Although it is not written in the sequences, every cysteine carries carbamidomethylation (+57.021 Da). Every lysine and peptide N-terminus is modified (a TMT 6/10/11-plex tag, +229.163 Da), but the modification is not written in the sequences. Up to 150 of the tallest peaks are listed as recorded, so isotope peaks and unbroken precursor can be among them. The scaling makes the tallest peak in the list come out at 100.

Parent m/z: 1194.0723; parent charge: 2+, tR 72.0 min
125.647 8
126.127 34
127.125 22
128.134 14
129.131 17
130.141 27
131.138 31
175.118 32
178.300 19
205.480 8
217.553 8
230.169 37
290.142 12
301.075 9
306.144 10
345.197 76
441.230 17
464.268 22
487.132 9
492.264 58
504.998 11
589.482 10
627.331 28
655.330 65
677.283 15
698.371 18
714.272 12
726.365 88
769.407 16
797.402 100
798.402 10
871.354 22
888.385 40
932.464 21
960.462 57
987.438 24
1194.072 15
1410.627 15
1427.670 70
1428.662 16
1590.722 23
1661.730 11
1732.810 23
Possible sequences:
1. DFYAAYPLTEVPNGSNEDR (prob. 99%)
Modified residues: only the fixed ones; Mass error: +0.9 ppm; Backbone bonds with an ion: 11 of 18; Residues whose order the peaks leave open: P7-E10, P12-N13, G14-E17
Ion assignments:
797.402  b5
726.365  b4
345.197  b1
1427.670  y13
655.330  b3
492.264  b2
960.462  b6
888.385  y8
230.169  cleaved tag
126.127  tag reporter
175.118  y1
131.138  tag reporter
627.331  a3
130.141  tag reporter
987.438  y9
1590.722  y14
1732.810  y16
464.268  a2
127.125  tag reporter
871.354  y8-NH3
932.464  a6
698.371  a4
441.230  internal PLTE
129.131  tag reporter
1428.662  y13 M+1
769.407  a5
1194.072  prec(2+)
677.283  y6
128.134  tag reporter
290.142  y2
306.144  internal YAA
798.402  b5 M+1

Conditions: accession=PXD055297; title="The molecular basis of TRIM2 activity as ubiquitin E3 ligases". Species listed for the study: Homo sapiens and Mus musculus. Recorded for this sample: method: TMT isobaric labelling, high pH reversed-phase fractionation, nanoLC-MS/MS DDA; fraction: fraction 10. Proteolytic enzyme: trypsin. The fragmentation method was HCD.